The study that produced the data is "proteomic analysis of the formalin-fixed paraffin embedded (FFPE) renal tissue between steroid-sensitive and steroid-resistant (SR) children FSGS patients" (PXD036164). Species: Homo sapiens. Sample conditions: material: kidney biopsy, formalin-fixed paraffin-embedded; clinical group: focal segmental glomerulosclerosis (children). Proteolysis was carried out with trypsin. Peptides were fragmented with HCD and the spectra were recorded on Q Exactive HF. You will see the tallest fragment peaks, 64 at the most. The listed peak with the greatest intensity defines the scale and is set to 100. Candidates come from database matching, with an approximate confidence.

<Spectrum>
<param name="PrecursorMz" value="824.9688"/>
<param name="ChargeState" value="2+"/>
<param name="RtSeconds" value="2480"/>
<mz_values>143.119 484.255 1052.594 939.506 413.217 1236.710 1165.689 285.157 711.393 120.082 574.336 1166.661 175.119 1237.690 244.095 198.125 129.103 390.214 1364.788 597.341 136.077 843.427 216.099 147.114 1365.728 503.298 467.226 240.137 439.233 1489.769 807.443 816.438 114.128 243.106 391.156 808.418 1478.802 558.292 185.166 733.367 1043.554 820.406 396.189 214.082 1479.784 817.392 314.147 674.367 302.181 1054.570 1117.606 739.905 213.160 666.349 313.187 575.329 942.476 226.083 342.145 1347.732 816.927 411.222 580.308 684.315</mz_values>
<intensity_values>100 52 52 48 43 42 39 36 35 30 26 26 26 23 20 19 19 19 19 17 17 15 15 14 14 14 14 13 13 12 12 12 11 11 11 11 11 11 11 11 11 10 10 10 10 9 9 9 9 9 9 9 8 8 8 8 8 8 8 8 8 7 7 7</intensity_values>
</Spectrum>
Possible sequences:
- [+57.0215]-LNQALLDLHALGSAR (fair)
Fragment matches:
175.12,y1
390.21,y4
503.30,y5
574.34,y6
711.39,y7
939.51,y9
1052.59,y10
1165.69,y11
1236.71,y12
1364.79,y13
1478.80,y14
739.91,y14++
285.16,b2
413.22,b3
484.26,b4
597.34,b5
1347.73,y13-NH3
674.37,y13-NH3++
396.19,b3-NH3
467.23,b4-NH3
580.31,b5-NH3
807.44,b7-H2O
808.42,b7-NH3
143.12,a1
816.44,prec-NH3++
216.10,internal GSA
313.19,internal QAL
314.15,internal NQA